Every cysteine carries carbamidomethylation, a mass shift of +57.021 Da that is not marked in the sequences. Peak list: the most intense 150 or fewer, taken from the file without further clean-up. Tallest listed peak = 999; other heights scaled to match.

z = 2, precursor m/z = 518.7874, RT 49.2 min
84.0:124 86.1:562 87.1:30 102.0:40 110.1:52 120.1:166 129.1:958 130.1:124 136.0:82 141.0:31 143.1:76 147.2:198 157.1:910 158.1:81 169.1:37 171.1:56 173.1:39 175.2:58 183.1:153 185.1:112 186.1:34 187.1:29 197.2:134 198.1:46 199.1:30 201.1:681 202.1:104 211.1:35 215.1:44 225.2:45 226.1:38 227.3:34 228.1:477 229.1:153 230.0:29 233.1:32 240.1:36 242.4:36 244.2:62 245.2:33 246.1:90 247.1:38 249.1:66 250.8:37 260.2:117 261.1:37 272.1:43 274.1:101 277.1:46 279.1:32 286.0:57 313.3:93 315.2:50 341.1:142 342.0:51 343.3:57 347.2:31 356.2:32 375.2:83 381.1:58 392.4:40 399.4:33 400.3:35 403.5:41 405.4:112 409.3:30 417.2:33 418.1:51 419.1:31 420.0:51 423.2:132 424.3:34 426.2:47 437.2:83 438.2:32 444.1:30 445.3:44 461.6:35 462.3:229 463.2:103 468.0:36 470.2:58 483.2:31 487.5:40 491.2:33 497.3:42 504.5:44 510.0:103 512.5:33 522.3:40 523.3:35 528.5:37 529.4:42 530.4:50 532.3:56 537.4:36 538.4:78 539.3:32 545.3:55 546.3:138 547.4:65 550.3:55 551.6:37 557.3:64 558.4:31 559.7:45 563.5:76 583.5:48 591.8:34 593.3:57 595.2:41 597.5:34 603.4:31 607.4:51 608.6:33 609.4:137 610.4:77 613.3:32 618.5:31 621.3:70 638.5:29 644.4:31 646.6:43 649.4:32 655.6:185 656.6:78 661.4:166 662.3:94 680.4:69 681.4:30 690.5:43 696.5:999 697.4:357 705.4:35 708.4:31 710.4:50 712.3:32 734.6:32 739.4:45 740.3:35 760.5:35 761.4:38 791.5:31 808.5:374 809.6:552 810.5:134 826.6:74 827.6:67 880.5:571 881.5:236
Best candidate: GVAISADYLK
How sure: near certain, 99%
Runners-up: none in contention
Mods: none
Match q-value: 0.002
Protein: Uncharacterized protein (TGME49_225690, S8G5U5)
Protein positions: 301-310
Organism: Toxoplasma gondii
Interpreted peaks: 86.1 = L/I immonium; 129.1 = a2+; 136.0 = Y immonium; 147.2 = y1+; 157.1 = b2+; 228.1 = b3+; 260.2 = y2+; 313.3 = a4+; 423.2 = y3+; 424.3 = y3+ isotope; 510.0 = precursor-H2O++; 538.4 = y4+; 539.3 = y4+ isotope; 609.4 = y5+; 696.5 = y6+; 697.4 = y6+ isotope; 791.5 = y7-H2O+; 809.6 = y7+; 810.5 = y7+ isotope; 880.5 = y8+; 881.5 = y8+ isotope

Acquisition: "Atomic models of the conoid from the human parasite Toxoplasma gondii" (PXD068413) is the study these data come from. Sample organism: Toxoplasma gondii. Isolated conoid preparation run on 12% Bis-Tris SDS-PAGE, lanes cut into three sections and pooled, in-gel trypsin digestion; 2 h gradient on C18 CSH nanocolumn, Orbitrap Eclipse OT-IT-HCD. For digestion, trypsin was used. The mass spectrometer used for acquisition was Orbitrap Eclipse. Fragment tolerance: 0.5 m/z.